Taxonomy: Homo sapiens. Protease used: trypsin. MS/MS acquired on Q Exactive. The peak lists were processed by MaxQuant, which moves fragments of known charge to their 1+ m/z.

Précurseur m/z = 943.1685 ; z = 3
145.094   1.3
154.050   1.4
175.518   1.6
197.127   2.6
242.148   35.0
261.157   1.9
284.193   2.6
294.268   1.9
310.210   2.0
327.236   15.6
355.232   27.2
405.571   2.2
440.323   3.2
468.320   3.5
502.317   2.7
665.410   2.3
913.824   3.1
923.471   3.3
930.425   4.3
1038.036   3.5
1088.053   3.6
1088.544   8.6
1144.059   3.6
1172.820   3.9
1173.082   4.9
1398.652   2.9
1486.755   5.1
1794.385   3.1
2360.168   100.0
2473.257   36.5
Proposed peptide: VAAILQGVYKRSLTGQASSTYAEQTGK (prob. 60%)
Observed mass: 2826.484 Da
Peak identities:
b3: 242.148
a4: 327.236
b4: 355.232
a5: 440.323
b5: 468.320
y20 2+: 1088.053
y22: 2360.168
y23: 2473.257